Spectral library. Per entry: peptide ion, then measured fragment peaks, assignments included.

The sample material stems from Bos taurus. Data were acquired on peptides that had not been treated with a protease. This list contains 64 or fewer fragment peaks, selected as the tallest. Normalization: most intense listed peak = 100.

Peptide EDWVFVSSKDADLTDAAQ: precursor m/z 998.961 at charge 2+
110.071 (11%)
120.080 (11%) imm F
129.101 (19%)
130.049 (38%) y1-NH3
138.054 (14%)
140.118 (11%)
147.075 (100%) y1
159.091 (62%) imm W
201.086 (11%) y2-NH3
204.085 (12%)
218.113 (64%) y2
245.075 (15%) b2
288.117 (13%) int. TDA
359.155 (17%) int. TDAA
395.132 (11%)
413.143 (21%) b3-H2O
431.153 (94%) b3
484.217 (14%)
502.230 (13%) a4
505.224 (15%) y5
512.213 (15%) b4-H2O
530.224 (43%) b4
649.295 (12%) a5
659.279 (12%) b5-H2O
677.289 (49%) b5
717.337 (16%)
722.286 (13%)
766.085 (10%)
776.358 (36%) b6
795.019 (12%)
830.381 (10%)
846.382 (10%) b15-NH3^2
855.390 (14%)
901.421 (12%)
933.416 (43%)
963.476 (14%)
986.435 (10%)
1004.454 (34%)
1021.196 (13%)
1021.539 (10%)
1032.482 (27%)
1047.501 (10%) y10
1064.535 (11%)
1075.483 (30%)
1103.520 (11%)
1134.526 (11%) y11
1161.546 (11%)
1179.552 (48%)
1193.547 (13%) b10
1221.557 (75%) y12
1224.632 (11%)
1250.585 (33%)
1264.584 (12%) b11
1320.624 (32%) y13
1347.047 (10%)
1379.605 (44%) b12
1450.662 (13%) y14-NH3
1467.702 (21%) y14
1468.692 (28%) y14 isotope
1493.688 (13%)
1566.753 (12%) y15
1569.395 (10%)
1709.777 (20%)
1864.173 (11%)
Confidence: 99%